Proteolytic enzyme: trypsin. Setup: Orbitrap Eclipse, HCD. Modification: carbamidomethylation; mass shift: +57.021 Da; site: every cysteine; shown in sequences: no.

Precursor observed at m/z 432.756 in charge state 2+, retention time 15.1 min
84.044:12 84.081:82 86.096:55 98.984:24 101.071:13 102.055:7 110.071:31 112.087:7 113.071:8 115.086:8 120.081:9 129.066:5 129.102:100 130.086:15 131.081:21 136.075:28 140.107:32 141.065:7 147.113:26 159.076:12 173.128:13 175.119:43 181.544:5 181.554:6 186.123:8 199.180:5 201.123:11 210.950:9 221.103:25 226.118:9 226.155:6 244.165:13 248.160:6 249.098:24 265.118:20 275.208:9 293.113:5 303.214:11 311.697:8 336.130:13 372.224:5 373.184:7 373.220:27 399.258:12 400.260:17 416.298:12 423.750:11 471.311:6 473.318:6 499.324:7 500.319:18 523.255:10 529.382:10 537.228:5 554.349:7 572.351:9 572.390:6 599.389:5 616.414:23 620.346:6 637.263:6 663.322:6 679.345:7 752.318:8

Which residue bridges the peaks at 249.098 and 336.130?
Subtraction gives 87.032, which matches the residue mass of serine (S) (87.032).

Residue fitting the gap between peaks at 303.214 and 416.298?
A difference of 113.084 is observed; it matches leucine or isoleucine (L/I), residue mass 113.084.

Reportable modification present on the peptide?
Yes; cyclisation to pyroglutamate on the N-terminus.

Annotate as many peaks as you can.
a1 84.044, imm(K-NH3) 84.081, imm(L/I) 86.096, imm(Q) 101.071, imm(H) 110.071, imm(R-NH3) 112.087, y1 175.119, a2 221.103, b2 249.098, y2 303.214, b3 336.130, y3 416.298, prec-H2O++ 423.750, y4 529.382, y5-NH3 599.389, y5 616.414

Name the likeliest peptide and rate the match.
[Gln->pyro-Glu]-QHSLLKR, probability 99%

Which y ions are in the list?
y1, y2, y3, y4 and y5.

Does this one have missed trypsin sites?
After K6; 1 in total.

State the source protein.
Small ribosomal subunit protein uS19 (RPS15, P62841, Homo sapiens), residues 53 to 59.

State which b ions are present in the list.
b2 and b3.